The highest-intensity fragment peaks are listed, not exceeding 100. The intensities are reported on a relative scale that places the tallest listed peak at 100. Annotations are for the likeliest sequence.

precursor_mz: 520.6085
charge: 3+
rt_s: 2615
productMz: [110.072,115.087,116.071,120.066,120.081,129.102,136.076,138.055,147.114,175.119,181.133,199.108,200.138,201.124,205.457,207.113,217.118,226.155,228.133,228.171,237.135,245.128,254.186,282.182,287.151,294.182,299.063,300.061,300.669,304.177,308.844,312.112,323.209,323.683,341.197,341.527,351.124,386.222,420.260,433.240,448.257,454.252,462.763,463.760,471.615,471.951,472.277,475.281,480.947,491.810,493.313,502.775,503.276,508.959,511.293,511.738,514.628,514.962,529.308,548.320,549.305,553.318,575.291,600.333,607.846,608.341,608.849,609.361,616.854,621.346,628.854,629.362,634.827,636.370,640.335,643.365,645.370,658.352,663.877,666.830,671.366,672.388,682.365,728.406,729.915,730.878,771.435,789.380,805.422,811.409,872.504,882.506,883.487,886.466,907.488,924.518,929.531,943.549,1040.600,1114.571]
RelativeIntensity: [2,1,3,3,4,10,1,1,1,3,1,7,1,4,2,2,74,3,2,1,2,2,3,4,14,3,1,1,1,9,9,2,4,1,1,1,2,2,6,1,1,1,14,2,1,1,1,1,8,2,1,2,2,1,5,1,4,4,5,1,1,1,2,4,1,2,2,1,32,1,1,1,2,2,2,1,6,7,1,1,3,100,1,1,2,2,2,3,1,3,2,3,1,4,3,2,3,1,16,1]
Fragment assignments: y1 = 147.114, y4 = 529.308, y5 = 658.352, y6 = 771.435, y6^2 = 386.222, y7 = 886.466, y9 = 1114.571, y11^2 = 666.830, y12^2 = 730.878, b2 = 228.171, b5 = 575.291, b7 = 789.380, y1-H2O = 129.102, y2-H2O = 226.155, y4-H2O = 511.293, y5-H2O = 640.335, y11-CH4SO^2 = 634.827, b3-NH3 = 282.182
Proposed sequence: VKAM[+15.9949]EVDIEERPK
Reliability: very likely, 90%
Modified residues: oxidation on M4 | Chemical formula: C66H114N18O23S | Precursor mass error: +0.8 ppm | Matched intensity: 12% | Backbone bonds with an ion: 9 of 12 | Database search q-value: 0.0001 | Organism: Homo sapiens | Residues whose order the peaks leave open: A3-M4, E10-P12

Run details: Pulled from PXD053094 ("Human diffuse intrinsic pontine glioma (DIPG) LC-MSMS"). The sample analysed here came from Homo sapiens. The sample: material: anti-Flag immunoprecipitate from whole-cell lysate; extract: Flag affinity pull-down, SDS-PAGE gel bands. The proteins underwent trypsin digestion. The spectra come from Q Exactive HF, and fragmentation was by HCD.